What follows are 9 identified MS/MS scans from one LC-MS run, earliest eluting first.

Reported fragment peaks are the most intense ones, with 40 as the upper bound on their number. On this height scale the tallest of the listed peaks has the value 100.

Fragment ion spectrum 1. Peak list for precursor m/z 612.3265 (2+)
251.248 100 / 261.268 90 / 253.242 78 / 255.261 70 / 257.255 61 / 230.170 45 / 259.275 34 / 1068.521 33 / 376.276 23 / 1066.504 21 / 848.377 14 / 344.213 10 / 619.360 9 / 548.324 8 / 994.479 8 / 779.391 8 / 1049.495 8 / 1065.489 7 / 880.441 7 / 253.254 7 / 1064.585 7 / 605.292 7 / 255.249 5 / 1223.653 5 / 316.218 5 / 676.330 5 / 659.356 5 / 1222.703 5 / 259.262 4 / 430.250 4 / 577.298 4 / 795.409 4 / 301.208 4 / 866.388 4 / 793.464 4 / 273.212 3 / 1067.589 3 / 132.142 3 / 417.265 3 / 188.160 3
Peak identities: 230.170: whole tag, 376.276: y1+, 848.377: b6+, 344.213: b1+, 619.360: y4+, 548.324: y3+, 779.391: y5+, 880.441: y6+, 605.292: b3+, 1223.653: parent+, 316.218: a1+, 676.330: b4+, 577.298: a3+, 417.265: a2+
Proposed peptide: [+229.1629]-NTC[+57.0215]AGDK[+229.1629]
Certainty: 90%
Modifications: a TMT 6/10/11-plex tag on the N-terminus, carbamidomethylation on C3 and a TMT 6/10/11-plex tag on K7; Precursor mass error: +0.2 ppm; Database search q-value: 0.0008; Protein's organism: Mytilus galloprovincialis

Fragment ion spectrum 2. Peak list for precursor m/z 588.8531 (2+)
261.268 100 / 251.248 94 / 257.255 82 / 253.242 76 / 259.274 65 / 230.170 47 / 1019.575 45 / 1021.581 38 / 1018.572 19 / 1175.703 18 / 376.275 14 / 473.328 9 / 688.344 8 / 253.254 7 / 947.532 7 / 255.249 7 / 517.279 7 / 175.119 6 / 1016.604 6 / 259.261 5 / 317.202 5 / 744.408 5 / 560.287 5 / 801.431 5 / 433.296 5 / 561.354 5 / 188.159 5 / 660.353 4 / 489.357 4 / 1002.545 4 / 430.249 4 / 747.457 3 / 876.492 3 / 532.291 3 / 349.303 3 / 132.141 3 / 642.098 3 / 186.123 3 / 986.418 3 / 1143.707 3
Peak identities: 230.170: whole tag, 376.275: y1+, 517.279: b3+, 744.408: b5+, 801.431: b6+, 433.296: y2+, 561.354: y3+, 430.249: b2+, 747.457: y5+, 876.492: y6+
Proposed peptide: [+229.1629]-AESVQGK[+229.1629]
Certainty: 90%
Modifications: a TMT 6/10/11-plex tag on the N-terminus and a TMT 6/10/11-plex tag on K7; Precursor mass error: +0.1 ppm; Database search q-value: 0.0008

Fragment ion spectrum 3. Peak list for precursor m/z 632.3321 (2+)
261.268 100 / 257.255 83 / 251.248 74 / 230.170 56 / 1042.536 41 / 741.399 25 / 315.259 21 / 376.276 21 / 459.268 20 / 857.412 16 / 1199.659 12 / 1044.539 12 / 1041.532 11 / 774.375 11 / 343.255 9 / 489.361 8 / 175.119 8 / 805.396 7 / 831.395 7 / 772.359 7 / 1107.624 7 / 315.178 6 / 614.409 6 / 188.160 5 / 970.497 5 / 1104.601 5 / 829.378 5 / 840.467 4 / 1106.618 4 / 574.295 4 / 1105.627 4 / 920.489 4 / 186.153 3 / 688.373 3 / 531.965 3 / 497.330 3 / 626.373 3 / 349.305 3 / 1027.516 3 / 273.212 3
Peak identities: 230.170: whole tag, 741.399: b5-CH4SO+, 315.259: a1+, 459.268: y4+, 857.412: y8-CH4SO+, 774.375: y7+, 343.255: b1+, 175.119: y1+, 805.396: b5+, 840.467: b6-CH4SO+, 574.295: y5+, 497.330: b3-CH4SO+, 626.373: b4-CH4SO+
Proposed peptide: [+229.1629]-LM[+15.9949]AEDVQGR
Certainty: 90%
Modifications: a TMT 6/10/11-plex tag on the N-terminus and oxidation on M2; Precursor mass error: +0.4 ppm; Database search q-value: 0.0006; Protein's organism: Mytilus galloprovincialis

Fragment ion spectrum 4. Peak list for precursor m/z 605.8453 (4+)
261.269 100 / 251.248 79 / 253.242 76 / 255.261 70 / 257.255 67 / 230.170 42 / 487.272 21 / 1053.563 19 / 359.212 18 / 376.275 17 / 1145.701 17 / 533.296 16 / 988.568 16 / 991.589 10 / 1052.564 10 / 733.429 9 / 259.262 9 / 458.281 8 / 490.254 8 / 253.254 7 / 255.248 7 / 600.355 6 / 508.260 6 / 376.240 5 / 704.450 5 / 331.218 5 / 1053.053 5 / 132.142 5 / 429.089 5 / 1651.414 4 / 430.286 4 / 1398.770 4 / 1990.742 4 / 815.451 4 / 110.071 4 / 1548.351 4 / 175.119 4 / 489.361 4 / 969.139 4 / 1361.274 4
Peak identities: 230.170: whole tag, 487.272: b2+, 359.212: b1+, 376.275: y1+, 733.429: y4+, 600.355: b3+, 331.218: a1+, 815.451: b5+, 489.361: y2+
Proposed peptide: [+229.1629]-EQLTNTEK[+229.1629]ERDELK[+229.1629]
Certainty: 90%
Modifications: a TMT 6/10/11-plex tag on the N-terminus, a TMT 6/10/11-plex tag on K8 and a TMT 6/10/11-plex tag on K14; Precursor mass error: -0.3 ppm; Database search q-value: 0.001; Protein's organism: Mytilus galloprovincialis

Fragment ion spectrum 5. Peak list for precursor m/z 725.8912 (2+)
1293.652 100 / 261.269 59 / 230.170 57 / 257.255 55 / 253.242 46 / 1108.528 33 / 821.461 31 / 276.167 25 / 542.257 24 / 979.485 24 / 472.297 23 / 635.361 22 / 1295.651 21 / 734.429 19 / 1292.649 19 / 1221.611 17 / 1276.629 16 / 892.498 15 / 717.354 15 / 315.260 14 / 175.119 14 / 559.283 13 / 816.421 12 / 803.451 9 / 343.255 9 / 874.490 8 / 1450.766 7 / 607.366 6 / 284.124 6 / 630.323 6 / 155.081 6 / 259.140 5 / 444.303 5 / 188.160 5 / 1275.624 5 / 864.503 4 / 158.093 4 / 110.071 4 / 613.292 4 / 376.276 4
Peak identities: 230.170: whole tag, 1108.528: y10+, 821.461: b5+, 276.167: y2+, 542.257: y5-NH3+, 979.485: y9+, 472.297: b2+, 635.361: b3+, 734.429: b4+, 892.498: b6+, 717.354: y7+, 315.260: a1+, 175.119: y1+, 559.283: y5+, 816.421: y8+, 803.451: b5-H2O+, 343.255: b1+, 874.490: b6-H2O+, 1450.766: parent+, 607.366: a3+, 284.124: internal PGE, 630.323: y6+, 155.081: internal PG, 259.140: y2-NH3+, 444.303: a2+, 864.503: a6+, 158.093: y1-NH3+, 613.292: y6-NH3+
Proposed peptide: [+229.1629]-IEYVSAPGETR
Certainty: 99%
Modifications: a TMT 6/10/11-plex tag on the N-terminus; Precursor mass error: +0.8 ppm; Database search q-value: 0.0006; Protein's organism: Mytilus galloprovincialis

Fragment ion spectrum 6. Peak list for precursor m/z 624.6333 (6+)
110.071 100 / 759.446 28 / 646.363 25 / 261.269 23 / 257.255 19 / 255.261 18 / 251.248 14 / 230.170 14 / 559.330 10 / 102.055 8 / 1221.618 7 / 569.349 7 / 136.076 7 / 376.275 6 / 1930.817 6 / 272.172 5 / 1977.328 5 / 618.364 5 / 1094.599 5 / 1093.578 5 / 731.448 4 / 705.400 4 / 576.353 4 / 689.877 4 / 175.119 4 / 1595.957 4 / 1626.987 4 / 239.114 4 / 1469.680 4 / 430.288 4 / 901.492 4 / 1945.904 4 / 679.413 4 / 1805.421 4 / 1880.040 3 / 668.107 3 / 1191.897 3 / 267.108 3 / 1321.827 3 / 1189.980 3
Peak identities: 110.071: imm. H, 759.446: b5+, 646.363: b4+, 230.170: whole tag, 559.330: b3+, 102.055: imm. E, 136.076: imm. Y, 376.275: y1+, 618.364: a4+, 731.448: a5+, 705.400: y4+, 576.353: y3+, 689.877: y10++, 239.114: internal HE-CO, 1469.680: b11+, 430.288: b2+, 901.492: y6-NH3+, 267.108: internal HE
Proposed peptide: [+229.1629]-LSESLHEEEGEHNNDYDHEAFLGREEAK[+229.1629]
Certainty: 90%
Modifications: a TMT 6/10/11-plex tag on the N-terminus and a TMT 6/10/11-plex tag on K28; Precursor mass error: +0.3 ppm; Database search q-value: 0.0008; Protein's organism: Mytilus galloprovincialis

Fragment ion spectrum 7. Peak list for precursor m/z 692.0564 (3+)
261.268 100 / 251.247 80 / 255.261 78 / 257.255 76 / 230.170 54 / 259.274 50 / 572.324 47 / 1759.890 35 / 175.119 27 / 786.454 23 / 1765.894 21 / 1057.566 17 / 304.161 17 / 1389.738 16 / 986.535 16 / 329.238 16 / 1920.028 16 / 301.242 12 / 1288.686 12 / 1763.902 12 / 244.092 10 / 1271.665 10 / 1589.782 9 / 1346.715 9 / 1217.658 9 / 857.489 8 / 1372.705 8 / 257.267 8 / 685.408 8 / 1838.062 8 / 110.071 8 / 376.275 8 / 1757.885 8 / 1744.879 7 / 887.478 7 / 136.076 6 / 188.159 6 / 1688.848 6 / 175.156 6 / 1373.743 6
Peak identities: 230.170: whole tag, 572.324: b3+, 175.119: y1+, 786.454: b5+, 1057.566: b8+, 304.161: y2+, 1389.738: y10+, 986.535: b7+, 329.238: b1+, 301.242: a1+, 1271.665: y9-NH3+, 1217.658: y8+, 857.489: b6+, 685.408: b4+, 887.478: y5-NH3+
Proposed peptide: [+229.1629]-VQDLTAEALK[+229.1629]NEER
Certainty: 99%
Modifications: a TMT 6/10/11-plex tag on the N-terminus and a TMT 6/10/11-plex tag on K10; Precursor mass error: +0.1 ppm; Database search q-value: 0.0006; Protein's organism: Mytilus galloprovincialis

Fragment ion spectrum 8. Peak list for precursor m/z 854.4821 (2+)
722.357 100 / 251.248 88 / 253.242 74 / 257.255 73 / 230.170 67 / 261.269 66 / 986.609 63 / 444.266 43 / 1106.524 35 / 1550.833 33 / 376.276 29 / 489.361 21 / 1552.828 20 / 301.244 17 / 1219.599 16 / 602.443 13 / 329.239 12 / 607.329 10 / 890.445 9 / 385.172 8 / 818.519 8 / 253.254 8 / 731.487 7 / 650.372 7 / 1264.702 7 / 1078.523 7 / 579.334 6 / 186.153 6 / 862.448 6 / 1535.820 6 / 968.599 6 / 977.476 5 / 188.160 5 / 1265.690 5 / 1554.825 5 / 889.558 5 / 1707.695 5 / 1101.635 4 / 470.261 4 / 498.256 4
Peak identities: 722.357: b4+, 230.170: whole tag, 986.609: y7+, 444.266: b2+, 1106.524: b8+, 376.276: y1+, 489.361: y2+, 301.244: a1+, 1219.599: b9+, 602.443: y3+, 329.239: b1+, 607.329: b3+, 890.445: b6+, 385.172: internal PASE, 818.519: y5+, 731.487: y4+, 1264.702: y9+, 1078.523: a8+, 579.334: a3+, 862.448: a6+, 968.599: y7-H2O+, 977.476: b7+, 889.558: y6+, 1101.635: y8+, 498.256: internal PASEI
Proposed peptide: [+229.1629]-VDYDPASEILK[+229.1629]
Certainty: 99%
Modifications: a TMT 6/10/11-plex tag on the N-terminus and a TMT 6/10/11-plex tag on K11; Precursor mass error: -0.0 ppm; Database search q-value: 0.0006

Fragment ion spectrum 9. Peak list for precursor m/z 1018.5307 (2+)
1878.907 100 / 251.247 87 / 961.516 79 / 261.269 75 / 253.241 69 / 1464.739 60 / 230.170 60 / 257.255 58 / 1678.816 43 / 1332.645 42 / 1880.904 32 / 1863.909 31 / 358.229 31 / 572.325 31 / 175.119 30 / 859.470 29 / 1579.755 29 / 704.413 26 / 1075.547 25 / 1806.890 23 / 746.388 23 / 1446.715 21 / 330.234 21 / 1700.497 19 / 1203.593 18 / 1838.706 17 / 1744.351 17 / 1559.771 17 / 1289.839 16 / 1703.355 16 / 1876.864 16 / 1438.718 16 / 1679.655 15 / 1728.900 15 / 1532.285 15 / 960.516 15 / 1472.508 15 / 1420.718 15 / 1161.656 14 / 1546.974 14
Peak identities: 961.516: y8+, 1464.739: y13+, 230.170: whole tag, 1678.816: y15+, 1332.645: b10+, 358.229: b1+, 572.325: b3+, 175.119: y1+, 859.470: b6+, 1579.755: y14+, 704.413: y6+, 1075.547: b8+, 746.388: b5+, 1446.715: y13-H2O+, 330.234: a1+, 1203.593: b9+, 960.516: b7+
Proposed peptide: [+229.1629]-QVDSSLTDQEIMTLAR
Certainty: 99%
Modifications: a TMT 6/10/11-plex tag on the N-terminus; Precursor mass error: +0.5 ppm; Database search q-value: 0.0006

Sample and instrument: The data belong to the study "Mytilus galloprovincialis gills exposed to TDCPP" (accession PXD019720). Sample organism: Mytilus galloprovincialis. Sample conditions: run type: fraction series; material: gills; mixed conditions: control, solvent control (acetone) and TDCPP 10 µg/L at 7 and 28 days; extract: high pH reversed-phase peptide fraction; fraction: fraction 3. Enzyme: trypsin. Instrument used: LTQ Orbitrap Elite.